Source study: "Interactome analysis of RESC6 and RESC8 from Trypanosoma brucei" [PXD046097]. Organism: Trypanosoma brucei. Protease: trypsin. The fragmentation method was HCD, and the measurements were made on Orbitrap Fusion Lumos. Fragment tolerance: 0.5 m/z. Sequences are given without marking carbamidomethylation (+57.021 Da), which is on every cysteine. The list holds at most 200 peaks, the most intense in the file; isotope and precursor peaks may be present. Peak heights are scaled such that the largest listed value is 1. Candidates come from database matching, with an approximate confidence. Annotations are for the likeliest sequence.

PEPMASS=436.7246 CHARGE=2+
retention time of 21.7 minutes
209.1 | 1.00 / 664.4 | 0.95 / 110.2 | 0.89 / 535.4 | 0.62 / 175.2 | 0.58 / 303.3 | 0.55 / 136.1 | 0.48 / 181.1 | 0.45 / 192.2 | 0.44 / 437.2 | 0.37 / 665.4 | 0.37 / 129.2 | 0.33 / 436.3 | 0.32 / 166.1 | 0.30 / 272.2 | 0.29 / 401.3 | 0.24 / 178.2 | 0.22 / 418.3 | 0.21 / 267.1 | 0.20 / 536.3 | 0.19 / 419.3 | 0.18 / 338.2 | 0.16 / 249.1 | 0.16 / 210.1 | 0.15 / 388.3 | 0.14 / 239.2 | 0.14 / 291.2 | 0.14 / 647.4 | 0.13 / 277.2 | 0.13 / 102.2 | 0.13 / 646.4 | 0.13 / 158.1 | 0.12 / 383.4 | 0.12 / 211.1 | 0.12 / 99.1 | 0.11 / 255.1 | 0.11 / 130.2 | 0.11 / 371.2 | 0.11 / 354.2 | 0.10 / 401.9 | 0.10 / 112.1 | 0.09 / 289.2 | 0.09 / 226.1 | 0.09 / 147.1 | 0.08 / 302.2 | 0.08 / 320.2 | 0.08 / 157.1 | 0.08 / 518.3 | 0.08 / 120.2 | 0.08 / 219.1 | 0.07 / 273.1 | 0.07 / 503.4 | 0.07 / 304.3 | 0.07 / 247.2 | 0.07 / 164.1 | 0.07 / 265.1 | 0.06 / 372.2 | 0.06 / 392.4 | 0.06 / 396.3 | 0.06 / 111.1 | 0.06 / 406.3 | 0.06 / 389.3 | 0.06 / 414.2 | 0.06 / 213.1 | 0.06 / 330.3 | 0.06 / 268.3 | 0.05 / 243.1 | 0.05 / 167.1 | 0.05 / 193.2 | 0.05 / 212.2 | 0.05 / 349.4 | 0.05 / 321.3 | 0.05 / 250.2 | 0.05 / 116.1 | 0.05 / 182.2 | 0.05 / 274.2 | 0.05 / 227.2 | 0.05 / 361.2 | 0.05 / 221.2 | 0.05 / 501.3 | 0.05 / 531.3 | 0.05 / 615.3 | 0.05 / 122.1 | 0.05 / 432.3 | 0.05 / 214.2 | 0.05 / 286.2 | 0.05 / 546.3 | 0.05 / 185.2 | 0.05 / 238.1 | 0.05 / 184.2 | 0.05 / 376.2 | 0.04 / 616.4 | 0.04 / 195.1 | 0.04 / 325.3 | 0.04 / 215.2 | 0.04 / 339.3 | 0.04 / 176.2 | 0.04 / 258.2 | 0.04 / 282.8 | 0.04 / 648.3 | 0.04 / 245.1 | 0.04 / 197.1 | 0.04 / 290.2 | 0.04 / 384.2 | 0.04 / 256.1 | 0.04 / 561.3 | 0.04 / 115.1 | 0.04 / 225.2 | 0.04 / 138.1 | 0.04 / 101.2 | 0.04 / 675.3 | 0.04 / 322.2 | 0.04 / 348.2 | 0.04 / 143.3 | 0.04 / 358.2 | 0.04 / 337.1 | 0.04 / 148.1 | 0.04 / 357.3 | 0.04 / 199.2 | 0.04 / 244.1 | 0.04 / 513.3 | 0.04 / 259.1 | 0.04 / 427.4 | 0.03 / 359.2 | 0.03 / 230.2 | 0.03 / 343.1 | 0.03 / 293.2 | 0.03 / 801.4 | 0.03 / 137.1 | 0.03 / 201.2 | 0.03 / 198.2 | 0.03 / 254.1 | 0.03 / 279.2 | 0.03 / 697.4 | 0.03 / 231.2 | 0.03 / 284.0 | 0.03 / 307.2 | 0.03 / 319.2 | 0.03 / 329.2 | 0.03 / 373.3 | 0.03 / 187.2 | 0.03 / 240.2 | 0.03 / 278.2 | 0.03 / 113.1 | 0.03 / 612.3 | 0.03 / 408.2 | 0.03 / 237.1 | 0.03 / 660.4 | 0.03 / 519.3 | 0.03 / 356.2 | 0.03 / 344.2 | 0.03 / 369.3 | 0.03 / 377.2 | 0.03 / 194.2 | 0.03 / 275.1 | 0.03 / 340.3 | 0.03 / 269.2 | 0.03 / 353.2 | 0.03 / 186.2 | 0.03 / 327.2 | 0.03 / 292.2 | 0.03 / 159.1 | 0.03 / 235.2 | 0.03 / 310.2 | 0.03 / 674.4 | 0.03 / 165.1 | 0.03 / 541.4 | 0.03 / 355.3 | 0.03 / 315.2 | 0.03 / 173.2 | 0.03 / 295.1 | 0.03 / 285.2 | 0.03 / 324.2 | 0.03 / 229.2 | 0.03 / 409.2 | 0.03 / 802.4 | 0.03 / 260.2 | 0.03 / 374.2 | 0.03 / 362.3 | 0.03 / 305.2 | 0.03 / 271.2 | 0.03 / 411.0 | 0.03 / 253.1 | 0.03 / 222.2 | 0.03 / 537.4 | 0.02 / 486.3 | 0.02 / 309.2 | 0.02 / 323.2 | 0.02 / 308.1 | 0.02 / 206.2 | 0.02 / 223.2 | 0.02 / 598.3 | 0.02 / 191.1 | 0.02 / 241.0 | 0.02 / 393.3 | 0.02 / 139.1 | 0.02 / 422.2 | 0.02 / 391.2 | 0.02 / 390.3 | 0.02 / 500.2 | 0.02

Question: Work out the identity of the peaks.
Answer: y1 +R at 175.2, y2 +N at 289.2, y3 +V at 388.3, y4 +F at 535.4, y5 +E at 664.4, y6^2 +H at 401.3, b2 +AH at 209.1, b3 +E at 338.2, y2-NH3 at 272.2, y3-NH3 at 371.2, y5-H2O at 646.4, y5-NH3 at 647.4, b2-H2O at 191.1, b3-H2O at 320.2, a2 at 181.1, a3 at 310.2, imm. H at 110.2, imm. F at 120.2, y4 M+1 at 536.3, y5-NH3 M+1 at 648.3, y5 M+1 at 665.4

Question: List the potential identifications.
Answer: AHEFVNR 0.99

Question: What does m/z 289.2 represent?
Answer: What appears at m/z 289.2 is y2, namely the last 2 residues (NR), charge 1+.

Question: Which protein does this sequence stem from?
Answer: Uncharacterized protein (Tb08.29H22.400, Q57W10), residues 233 to 239.

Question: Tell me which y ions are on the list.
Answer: y1, y2, y3, y4, y5 and y6.

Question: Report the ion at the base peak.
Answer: The annotation at m/z 209.1 is b2, which stands for the first 2 residues (AH), charge 1+.